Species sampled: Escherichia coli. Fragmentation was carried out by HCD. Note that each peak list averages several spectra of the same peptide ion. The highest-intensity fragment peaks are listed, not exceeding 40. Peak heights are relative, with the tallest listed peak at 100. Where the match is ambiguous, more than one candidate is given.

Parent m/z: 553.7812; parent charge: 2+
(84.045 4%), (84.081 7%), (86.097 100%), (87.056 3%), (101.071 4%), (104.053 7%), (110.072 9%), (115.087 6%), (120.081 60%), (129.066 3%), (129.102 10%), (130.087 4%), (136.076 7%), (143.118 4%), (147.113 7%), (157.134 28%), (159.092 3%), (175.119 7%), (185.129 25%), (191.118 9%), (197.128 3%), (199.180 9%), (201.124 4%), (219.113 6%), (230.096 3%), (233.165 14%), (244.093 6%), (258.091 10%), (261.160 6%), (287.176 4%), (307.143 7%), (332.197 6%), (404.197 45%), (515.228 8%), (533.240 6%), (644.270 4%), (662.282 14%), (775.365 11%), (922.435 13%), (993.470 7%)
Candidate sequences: {"IAFLEEPC[+57.0215]K": 0.99}
Elemental formula: C50H79N11O15S
Explained intensity: 84%
Taxon: Escherichia coli
Residues whose order the peaks leave open: none
Explained peaks: 147.113 y1 +K; 307.143 y2 +C[+57.0215]; 404.197 y3 +P; 533.240 y4 +E; 662.282 y5 +E; 775.365 y6 +L; 922.435 y7 +F; 993.470 y8 +A; 185.129 b2 +IA; 332.197 b3 +F; 129.102 y1-18; 130.087 y1-17; 515.228 y4-18; 644.270 y5-18; 157.134 a2; 191.118 int(AF-28); 219.113 int(AF); 230.096 int(PC[+57.0215]-28); 233.165 int(FL-28); 258.091 int(PC[+57.0215]); 261.160 int(FL); 84.045 imm. E-18; 84.081 imm. K-17; 86.097 imm. L/I; 120.081 imm. F